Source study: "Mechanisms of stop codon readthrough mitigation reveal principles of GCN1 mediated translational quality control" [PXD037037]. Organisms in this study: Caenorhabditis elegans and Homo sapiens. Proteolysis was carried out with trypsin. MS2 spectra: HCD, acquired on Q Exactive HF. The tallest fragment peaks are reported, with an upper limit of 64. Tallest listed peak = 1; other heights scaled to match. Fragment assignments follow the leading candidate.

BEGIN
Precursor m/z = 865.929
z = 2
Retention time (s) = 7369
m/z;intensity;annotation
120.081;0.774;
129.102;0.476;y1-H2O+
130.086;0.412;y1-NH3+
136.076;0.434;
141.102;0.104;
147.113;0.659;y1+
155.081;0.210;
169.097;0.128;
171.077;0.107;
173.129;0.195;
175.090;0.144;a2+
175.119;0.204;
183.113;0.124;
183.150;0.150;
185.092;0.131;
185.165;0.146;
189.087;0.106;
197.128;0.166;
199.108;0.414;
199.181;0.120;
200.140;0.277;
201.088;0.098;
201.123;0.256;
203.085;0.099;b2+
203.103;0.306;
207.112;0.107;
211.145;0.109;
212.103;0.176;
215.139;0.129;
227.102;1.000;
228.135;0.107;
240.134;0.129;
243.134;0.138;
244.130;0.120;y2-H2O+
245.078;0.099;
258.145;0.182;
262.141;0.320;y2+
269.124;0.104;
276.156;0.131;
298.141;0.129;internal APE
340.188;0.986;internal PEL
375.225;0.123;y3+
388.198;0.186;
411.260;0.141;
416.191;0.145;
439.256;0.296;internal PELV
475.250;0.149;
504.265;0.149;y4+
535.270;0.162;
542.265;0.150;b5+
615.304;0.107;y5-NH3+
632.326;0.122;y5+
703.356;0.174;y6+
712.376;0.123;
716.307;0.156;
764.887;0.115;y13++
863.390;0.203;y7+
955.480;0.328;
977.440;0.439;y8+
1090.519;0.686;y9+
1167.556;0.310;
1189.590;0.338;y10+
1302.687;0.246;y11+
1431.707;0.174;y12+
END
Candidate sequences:
  MAPELVLNC[Carbamidomethyl]AQEIDK (confidence 99%)
Molecular formula: C73H123N19O25S2 | Calculated monoisotopic mass: 1729.8379 Da | Matched intensity: 44% | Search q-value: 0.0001 | Protein match: Golgi apparatus protein 1 homolog (F14E5.2, Q19459) | Residues: 371-385 | Stretches of unproven order: M1-A2